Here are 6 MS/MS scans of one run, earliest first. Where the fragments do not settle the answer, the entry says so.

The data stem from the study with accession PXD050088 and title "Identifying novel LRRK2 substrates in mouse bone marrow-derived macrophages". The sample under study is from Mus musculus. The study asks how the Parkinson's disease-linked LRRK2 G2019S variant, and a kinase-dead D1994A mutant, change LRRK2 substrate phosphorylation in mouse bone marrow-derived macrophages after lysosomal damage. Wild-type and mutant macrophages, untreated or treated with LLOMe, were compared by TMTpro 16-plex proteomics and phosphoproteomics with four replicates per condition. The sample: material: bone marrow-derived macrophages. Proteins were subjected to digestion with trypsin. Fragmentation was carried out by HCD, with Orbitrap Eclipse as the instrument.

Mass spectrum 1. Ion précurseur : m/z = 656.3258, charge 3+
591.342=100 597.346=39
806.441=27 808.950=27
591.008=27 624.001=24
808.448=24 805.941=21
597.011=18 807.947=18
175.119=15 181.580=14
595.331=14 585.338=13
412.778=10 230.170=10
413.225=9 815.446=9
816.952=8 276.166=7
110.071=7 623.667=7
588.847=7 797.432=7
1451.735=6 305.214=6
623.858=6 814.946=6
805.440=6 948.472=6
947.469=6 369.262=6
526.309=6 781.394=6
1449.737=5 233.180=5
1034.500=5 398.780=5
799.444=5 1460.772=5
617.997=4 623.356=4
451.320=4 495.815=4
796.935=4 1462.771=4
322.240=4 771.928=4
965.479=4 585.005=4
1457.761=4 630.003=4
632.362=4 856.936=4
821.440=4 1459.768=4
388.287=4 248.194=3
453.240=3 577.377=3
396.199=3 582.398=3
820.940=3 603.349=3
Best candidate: (+304.21)-K(+304.21)S(+79.97)PSADS(+79.97)IHTR (confidence 65%); else (+304.21)-K(+304.21)SPS(+79.97)ADS(+79.97)IHTR (confidence 30%)
The peaks do not settle the modification site.
Peaks accounted for (top candidate): 110.071 immonium H | 175.119 y1 | 276.166 y2 | 305.214 intact tag | 369.262 b1²⁺ | 396.199 y3-NH3 | 413.225 y3 | 495.815 b4-H3PO4²⁺ | 526.309 y4 | 588.847 b6-H3PO4²⁺ | 595.331 y5-H3PO4 | 623.667 parent-H3PO4³⁺ | 781.394 y7-H3PO4 | 965.479 y9-H3PO4

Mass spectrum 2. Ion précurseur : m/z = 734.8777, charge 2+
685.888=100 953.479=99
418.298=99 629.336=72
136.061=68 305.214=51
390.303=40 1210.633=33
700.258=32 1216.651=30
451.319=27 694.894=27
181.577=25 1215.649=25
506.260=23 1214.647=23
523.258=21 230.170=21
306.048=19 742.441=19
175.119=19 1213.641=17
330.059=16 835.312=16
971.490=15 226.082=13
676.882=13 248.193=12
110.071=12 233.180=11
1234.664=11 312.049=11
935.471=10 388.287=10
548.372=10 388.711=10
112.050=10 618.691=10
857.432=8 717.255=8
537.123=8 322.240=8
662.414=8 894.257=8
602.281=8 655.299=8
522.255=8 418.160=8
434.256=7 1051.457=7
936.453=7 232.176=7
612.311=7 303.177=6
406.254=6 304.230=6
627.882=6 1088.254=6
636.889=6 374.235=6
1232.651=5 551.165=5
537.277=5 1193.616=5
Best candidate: (+304.21)-IPSAS(+79.97)PQTQR (confidence 85%); else (+304.21)-IPS(+79.97)ASPQTQR (confidence 5%)
The peaks do not settle the modification site.
Peaks accounted for (top candidate): 175.119 y1 | 303.177 y2 | 305.214 intact tag | 390.303 a1 | 418.298 b1 | 612.311 y5-NH3 | 629.336 y5 | 685.888 parent-H3PO4²⁺ | 742.441 b5-H3PO4 | 953.479 y9-H3PO4 | 1051.457 y9

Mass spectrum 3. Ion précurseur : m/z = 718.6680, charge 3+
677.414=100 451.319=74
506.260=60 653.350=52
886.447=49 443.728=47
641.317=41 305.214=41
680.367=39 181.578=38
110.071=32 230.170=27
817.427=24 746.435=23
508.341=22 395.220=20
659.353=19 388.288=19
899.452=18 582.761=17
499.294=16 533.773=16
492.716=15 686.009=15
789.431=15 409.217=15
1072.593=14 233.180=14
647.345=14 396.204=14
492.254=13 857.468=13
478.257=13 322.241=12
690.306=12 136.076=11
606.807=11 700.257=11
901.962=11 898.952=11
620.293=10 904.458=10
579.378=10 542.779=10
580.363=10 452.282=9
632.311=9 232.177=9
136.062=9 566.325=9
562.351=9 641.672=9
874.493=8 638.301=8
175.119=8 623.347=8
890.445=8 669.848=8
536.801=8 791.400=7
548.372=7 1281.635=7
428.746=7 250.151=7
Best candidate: (+304.21)-FNGGHS(+79.97)PTQS(+79.97)PEK(+304.21) (confidence 99%)
Peaks accounted for: 110.071 immonium H | 305.214 intact tag | 409.217 b5²⁺ | 443.728 b6-H3PO4²⁺ | 451.319 y1 | 452.282 b1 | 492.254 b7-H3PO4²⁺ | 492.716 b6²⁺ | 536.801 y7-H3PO4²⁺ | 542.779 b8-H3PO4²⁺ | 562.351 y2-H2O | 566.325 b2 | 580.363 y2 | 582.761 b8-H2O²⁺ | 606.807 b9-H3PO4²⁺ | 623.347 b3 | 677.414 y3 | 680.367 b4 | 686.009 parent-H3PO4³⁺ | 690.306 b10-H3PO4²⁺ | 746.435 y4-H3PO4 | 789.431 a5 | 817.427 b5 | 874.493 y5-H3PO4 | 886.447 b6-H3PO4 | 1072.593 y7-H3PO4

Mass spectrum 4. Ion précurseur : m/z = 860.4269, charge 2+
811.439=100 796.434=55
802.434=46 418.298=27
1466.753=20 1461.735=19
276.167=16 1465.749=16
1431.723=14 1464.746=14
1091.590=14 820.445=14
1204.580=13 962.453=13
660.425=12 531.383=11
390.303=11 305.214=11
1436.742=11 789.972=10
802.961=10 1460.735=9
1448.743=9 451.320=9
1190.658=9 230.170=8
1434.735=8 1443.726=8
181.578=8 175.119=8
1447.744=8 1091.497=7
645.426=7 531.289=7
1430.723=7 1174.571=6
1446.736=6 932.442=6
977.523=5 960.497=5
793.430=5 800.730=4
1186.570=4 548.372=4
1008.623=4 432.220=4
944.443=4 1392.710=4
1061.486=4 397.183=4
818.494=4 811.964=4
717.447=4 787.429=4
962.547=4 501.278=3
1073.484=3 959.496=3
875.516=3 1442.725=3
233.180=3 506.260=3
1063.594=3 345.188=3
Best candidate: (+304.21)-LLEGTGSEVSS(+79.97)TR (confidence 90%); else (+304.21)-LLEGTGSEVS(+79.97)STR (confidence 5%)
The peaks do not settle the modification site.
Peaks accounted for (top candidate): 175.119 y1 | 276.167 y2 | 305.214 intact tag | 345.188 y3-H3PO4 | 390.303 a1 | 418.298 b1 | 432.220 y4-H3PO4 | 531.289 y5-H3PO4 | 531.383 b2 | 660.425 b3 | 717.447 b4 | 811.439 parent-H3PO4²⁺ | 818.494 b5 | 875.516 b6 | 962.453 y10-H3PO4 | 962.547 b7 | 1063.594 a8 | 1091.497 y11-H3PO4 | 1091.590 b8 | 1190.658 b9 | 1204.580 y12-H3PO4

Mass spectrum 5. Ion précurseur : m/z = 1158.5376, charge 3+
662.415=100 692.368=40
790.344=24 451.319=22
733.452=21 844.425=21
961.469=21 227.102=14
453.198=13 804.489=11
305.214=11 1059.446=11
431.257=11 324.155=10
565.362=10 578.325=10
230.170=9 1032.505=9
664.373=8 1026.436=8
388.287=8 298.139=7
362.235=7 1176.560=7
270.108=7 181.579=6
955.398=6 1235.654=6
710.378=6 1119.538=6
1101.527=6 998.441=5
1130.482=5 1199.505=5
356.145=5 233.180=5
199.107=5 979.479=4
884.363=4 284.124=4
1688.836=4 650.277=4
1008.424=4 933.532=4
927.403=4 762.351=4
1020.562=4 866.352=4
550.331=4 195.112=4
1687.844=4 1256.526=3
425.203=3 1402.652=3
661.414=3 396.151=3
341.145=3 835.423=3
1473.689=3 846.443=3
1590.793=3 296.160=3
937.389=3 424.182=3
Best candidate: (+304.21)-GS(+79.97)FNPGDASGPEAAGSPPEEGGTSEAAPNK(+304.21) (confidence 99%)
Peaks accounted for: 195.112 int. PP | 199.107 int. PE-CO | 227.102 int. PE | 270.108 int. PGD | 284.124 int. GPE | 298.139 int. PEA | 305.214 intact tag | 324.155 int. PPE | 341.145 int. PGDA | 356.145 int. PEE | 362.235 b1 | 431.257 b2-H3PO4 | 451.319 y1 | 453.198 int. PPEE | 565.362 y2 | 578.325 b3-H3PO4 | 662.415 y3 | 692.368 b4-H3PO4 | 733.452 y4 | 762.351 a4 | 790.344 b4 | 804.489 y5 | 835.423 y14-H2O²⁺ | 844.425 y14²⁺ | 846.443 b6-H3PO4 | 933.532 y6 | 961.469 b7-H3PO4 | 1020.562 y7 | 1032.505 b8-H3PO4 | 1059.446 b7 | 1119.538 b9-H3PO4 | 1130.482 b8 | 1176.560 b10-H3PO4 | 1199.505 b9-H2O | 1235.654 y10 | 1256.526 b10-H2O | 1402.652 b12-H3PO4 | 1473.689 b13-H3PO4 | 1590.793 y13 | 1687.844 y14 | 1688.836 y14 M+1

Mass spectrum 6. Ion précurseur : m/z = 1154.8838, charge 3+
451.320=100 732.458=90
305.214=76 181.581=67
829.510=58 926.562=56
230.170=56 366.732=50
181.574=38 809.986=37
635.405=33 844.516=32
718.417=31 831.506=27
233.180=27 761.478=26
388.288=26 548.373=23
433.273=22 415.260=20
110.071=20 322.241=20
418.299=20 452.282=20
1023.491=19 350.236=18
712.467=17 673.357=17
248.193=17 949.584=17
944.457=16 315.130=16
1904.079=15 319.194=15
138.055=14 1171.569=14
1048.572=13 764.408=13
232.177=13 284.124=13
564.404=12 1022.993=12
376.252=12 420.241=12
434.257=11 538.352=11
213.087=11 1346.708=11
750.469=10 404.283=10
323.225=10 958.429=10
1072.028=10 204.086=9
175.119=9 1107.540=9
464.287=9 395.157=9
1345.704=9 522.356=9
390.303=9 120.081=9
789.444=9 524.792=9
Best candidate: (+304.21)-FPVREDLS(+79.97)DVTDEDT(+79.97)GPAQPPPPSK(+304.21) (confidence 50%); else (+304.21)-FPVREDLS(+79.97)DVT(+79.97)DEDTGPAQPPPPSK(+304.21) (confidence 40%)
The peaks do not settle the modification site.
Peaks accounted for (top candidate): 120.081 immonium F | 305.214 intact tag | 366.732 y4²⁺ | 415.260 y5²⁺ | 451.320 y1 | 452.282 b1 | 524.792 b6²⁺ | 538.352 y2 | 635.405 y3 | 673.357 b9-H3PO4²⁺ | 732.458 y4 | 829.510 y5 | 926.562 y6 | 1048.572 b6 | 1345.704 b9-H3PO4 | 1346.708 b9-H3PO4 M+1